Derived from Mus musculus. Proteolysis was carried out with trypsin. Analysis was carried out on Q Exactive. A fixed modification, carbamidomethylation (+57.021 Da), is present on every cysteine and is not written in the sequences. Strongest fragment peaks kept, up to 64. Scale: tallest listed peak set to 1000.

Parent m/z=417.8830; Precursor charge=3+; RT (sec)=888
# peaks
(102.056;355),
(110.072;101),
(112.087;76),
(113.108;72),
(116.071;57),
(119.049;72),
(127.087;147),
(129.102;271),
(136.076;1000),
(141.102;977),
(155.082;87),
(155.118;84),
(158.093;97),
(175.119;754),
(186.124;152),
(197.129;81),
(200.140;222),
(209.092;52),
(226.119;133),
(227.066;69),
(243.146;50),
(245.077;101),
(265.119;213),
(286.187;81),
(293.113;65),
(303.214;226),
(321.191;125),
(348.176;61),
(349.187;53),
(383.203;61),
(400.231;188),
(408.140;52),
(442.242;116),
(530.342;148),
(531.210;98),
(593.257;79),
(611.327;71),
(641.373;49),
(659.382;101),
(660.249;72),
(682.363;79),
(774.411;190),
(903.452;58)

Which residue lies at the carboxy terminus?
Arginine (R)

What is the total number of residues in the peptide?
10 amino acid residues.

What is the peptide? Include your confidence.
GKYEDEINKR (firm, 99%)

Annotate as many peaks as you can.
immonium Y 136.076
y1 175.119
immonium E 102.056
y2 303.214
int YE-28 265.119
y6 774.411
y3-17 400.231
b2 186.124
y4 530.342
a3 321.191
y5 659.382
int ED 245.077
y1-17 158.093
y2-17 286.187
b5 593.257
immonium R-17 112.087
int ED-18 227.066
int YE 293.113
y7 903.452
b3 349.187
int YED 408.140
int NK 243.146
y5-18 641.373

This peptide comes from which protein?
Predicted pseudogene 5478 (Gm5478, A0A2R8VHP3), residues 201 to 210.

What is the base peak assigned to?
Ion: immonium Y. m/z: 136.076. Corresponds to the immonium ion of tyrosine.

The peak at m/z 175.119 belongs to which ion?
m/z 175.119 is y1: the last residue (R), charge 1+.

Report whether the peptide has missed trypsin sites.
Yes, 2; the enzyme did not cut after K2 and K9.